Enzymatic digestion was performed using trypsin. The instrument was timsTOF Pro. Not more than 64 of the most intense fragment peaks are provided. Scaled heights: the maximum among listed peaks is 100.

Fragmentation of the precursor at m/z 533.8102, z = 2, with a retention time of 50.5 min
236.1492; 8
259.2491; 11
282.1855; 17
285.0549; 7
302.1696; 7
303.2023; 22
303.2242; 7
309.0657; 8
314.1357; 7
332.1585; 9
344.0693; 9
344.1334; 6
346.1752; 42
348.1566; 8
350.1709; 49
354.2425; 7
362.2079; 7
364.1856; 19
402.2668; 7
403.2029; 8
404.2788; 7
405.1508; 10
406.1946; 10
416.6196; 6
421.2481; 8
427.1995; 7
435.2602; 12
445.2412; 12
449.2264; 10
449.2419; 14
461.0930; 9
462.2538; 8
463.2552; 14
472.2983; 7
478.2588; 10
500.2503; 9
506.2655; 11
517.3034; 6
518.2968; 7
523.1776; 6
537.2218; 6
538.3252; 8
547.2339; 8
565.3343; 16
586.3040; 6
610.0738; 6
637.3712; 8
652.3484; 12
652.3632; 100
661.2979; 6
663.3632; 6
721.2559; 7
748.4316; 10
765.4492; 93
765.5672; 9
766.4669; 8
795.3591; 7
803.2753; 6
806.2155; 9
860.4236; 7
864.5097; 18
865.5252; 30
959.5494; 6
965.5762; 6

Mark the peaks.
{"303.2023": "y3", "402.2668": "y4", "565.3343": "y5", "652.3632": "y6", "765.4492": "y7", "864.5097": "y8", "965.5762": "y9", "302.1696": "b3", "748.4316": "y7-NH3", "332.1585": "int(SYV-H2O)", "346.1752": "int(ISY-H2O)", "350.1709": "int(SYV)", "362.2079": "int(YVV)", "364.1856": "int(ISY)", "463.2552": "int(VISY)"}

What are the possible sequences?
TTVISYVVGK
Probability correct: 99%

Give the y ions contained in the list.
y3, y4, y5, y6, y7, y8 and y9.

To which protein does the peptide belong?
Alpha-2-macroglobulin-like (LOC116038988, A0A8C9XM70, Sander lucioperca), residues 339 to 348; number of other genes with the same peptide: 9.

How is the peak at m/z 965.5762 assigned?
At m/z 965.5762 the ion is y9, which denotes the last 9 residues (TVISYVVGK), charge 1+.

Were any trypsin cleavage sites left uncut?
Missed sites: 0.